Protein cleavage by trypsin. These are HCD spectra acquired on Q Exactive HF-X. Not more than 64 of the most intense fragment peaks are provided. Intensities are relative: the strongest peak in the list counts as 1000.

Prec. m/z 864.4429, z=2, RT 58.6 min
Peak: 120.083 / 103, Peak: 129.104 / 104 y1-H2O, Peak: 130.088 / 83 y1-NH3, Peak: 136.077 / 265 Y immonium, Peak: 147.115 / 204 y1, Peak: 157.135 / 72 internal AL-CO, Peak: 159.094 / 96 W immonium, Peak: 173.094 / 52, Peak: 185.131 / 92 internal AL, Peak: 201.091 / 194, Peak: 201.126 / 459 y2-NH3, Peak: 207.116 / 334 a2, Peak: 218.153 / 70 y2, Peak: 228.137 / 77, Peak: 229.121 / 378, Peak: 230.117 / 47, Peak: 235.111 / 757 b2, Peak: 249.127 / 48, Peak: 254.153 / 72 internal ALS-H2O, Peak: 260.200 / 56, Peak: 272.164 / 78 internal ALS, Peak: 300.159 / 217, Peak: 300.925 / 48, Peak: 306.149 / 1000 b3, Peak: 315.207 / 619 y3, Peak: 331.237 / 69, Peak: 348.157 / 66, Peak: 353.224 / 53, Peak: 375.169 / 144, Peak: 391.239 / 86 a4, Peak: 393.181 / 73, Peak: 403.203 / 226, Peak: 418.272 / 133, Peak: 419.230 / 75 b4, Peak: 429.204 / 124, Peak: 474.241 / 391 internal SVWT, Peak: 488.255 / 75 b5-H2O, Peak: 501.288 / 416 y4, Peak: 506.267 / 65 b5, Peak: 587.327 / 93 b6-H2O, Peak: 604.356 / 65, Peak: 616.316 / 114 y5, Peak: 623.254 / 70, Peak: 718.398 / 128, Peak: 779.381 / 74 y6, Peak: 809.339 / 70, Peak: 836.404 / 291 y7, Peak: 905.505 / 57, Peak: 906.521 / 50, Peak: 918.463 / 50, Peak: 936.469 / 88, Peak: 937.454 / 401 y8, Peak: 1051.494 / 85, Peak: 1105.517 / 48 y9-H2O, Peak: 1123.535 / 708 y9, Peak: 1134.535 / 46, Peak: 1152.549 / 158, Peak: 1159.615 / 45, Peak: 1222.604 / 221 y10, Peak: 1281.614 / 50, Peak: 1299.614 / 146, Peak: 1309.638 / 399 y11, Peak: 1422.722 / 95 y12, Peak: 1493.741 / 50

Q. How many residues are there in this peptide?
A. Its length is 15 residues.

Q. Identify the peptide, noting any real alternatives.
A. {"AYALSVWTGYDWPAK": "90%"}

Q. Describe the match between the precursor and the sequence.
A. Error in ppm: +20.7 (calculated m/z 864.4250).

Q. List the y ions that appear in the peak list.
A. y1, y2, y3, y4, y5, y6, y7, y8, y9, y10, y11 and y12.

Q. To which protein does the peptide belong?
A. Penicillin-binding protein (KII88_04440, A0AB35FZD1, Leuconostoc gelidum), residues 617 to 631 (not unique: other genes encoding it, 2).

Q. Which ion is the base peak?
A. Ion: b3. m/z: 306.149. Corresponds to the first 3 residues (AYA), charge 1+.